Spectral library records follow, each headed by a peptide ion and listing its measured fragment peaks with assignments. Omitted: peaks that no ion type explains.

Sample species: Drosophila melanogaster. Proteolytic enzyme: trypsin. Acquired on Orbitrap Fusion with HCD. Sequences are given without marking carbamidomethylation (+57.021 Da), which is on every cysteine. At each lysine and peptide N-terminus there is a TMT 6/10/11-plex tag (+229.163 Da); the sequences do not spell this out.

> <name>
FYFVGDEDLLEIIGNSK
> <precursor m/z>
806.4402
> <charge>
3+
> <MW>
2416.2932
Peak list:
picco 120.081: 10 "F immonium"
picco 136.076: 4 "Y immonium"
picco 173.055: 12 "GD internal"
picco 199.180: 9 "LL-CO internal"
picco 215.139: 8 "LE-CO internal"
picco 227.065: 4 "DE-H2O internal"
picco 227.175: 3 "LL internal"
picco 230.169: 26 "intact tag"
picco 243.134: 17 "LE internal"
picco 245.076: 17 "DE internal"
picco 272.124: 6 "VGD internal"
picco 302.098: 6 "GDE internal"
picco 360.103: 4 "DED internal"
picco 376.275: 19 "y1"
picco 377.238: 11 "b1"
picco 417.124: 17 "GDED internal"
picco 463.307: 22 "y2"
picco 512.304: 3 "a2"
picco 540.301: 20 "b2"
picco 560.326: 6 "y3-NH3"
picco 577.351: 24 "y3"
picco 617.344: 12 "y4-NH3"
picco 634.372: 90 "y4"
picco 659.376: 7 "a3"
picco 687.369: 55 "b3"
picco 730.431: 4 "y5-NH3"
picco 747.456: 37 "y5"
picco 758.443: 7 "a4"
picco 786.438: 51 "b4"
picco 843.458: 13 "b5"
picco 860.541: 8 "y6"
picco 958.486: 29 "b6"
picco 989.579: 9 "y7"
picco 1087.535: 5 "b7"
picco 1202.555: 100 "b8"
picco 1315.636: 25 "b9"
picco 1316.642: 26 "b9 M+1"
picco 1557.755: 3 "b11"
END
Estimated confidence: 99%

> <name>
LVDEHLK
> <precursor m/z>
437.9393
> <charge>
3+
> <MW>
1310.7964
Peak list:
picco 110.071: 100 "H immonium"
picco 223.155: 3 "HL-CO internal"
picco 230.170: 28 "intact tag"
picco 239.113: 2 "EH-CO internal"
picco 249.098: 10 "EH-H2O internal"
picco 251.150: 4 "HL internal"
picco 267.109: 7 "EH internal"
picco 313.713: 6 "y3++"
picco 315.259: 9 "a1"
picco 343.254: 17 "b1"
picco 369.230: 2 "y4-H2O++"
picco 376.275: 40 "y1"
picco 412.230: 2 "b5++"
picco 414.328: 2 "a2"
picco 435.747: 1 "y5++"
picco 442.323: 6 "b2"
picco 489.359: 39 "y2"
picco 557.349: 50 "b3"
picco 626.417: 3 "y3"
picco 658.397: 11 "a4"
picco 686.392: 29 "b4"
picco 755.461: 1 "y4"
picco 795.452: 2 "a5"
picco 823.455: 2 "b5"
END
Estimated confidence: 99%